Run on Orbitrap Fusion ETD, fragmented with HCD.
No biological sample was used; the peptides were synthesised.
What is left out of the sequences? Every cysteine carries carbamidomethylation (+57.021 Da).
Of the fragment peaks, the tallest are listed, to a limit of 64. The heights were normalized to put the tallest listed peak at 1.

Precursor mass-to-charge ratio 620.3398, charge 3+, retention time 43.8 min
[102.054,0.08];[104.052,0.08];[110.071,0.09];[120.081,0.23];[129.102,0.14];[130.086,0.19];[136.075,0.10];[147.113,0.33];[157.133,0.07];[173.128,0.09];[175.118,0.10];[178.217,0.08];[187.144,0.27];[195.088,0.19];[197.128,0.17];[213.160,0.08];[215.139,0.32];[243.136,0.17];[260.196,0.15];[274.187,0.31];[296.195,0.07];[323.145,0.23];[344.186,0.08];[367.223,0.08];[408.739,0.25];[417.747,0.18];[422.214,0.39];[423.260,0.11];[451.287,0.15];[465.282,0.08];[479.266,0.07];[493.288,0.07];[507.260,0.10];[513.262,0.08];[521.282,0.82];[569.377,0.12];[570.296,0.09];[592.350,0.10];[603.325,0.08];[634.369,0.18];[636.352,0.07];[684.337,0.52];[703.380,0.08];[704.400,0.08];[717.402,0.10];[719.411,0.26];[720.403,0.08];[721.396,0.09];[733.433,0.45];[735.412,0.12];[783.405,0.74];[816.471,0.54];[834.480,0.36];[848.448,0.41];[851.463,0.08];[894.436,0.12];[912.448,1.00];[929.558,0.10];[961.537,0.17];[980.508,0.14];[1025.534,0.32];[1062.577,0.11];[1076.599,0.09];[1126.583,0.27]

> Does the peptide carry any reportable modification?
Yes, namely oxidation on M13.

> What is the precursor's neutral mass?
1857.998 Da, from (m/z − 1.00728) × 3.

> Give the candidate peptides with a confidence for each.
GHQVVVLTLEVNM(ox)YIK
Confidence in the match: confident, 99%
Other contenders: -

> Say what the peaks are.
y7 (912.448), b5 (521.282), y6 (783.405), b8-H2O (816.471), y5 (684.337), b7 (733.433), b15-NH3++ (848.448), b4 (422.214), b8 (834.480), y1 (147.113), y8 (1025.534), internal LT (215.139), y9 (1126.583), internal LT-CO (187.144), y12++ (719.411), b8-H2O++ (408.739), b3 (323.145), y1-NH3 (130.086), b2 (195.088), b8++ (417.747), y8-CH4SO (961.537), internal LE (243.136), internal LT-H2O (197.128), y2 (260.196), y1-H2O (129.102), y7-H2O (894.436), y9-CH4SO (1062.577), y3 (423.260), imm. Y (136.075), b9-H2O (929.558), y4 (570.296), imm. H (110.071), b10 (1076.599), imm. E (102.054), internal VL (213.160), b6-NH3 (603.325), b9-H2O++ (465.282), internal TLE (344.186), b7++ (367.223), imm. M (104.052), a5 (493.288), b12-H2O++ (636.352)

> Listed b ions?
b2, b3, b4, b5, b7, b8 and b10.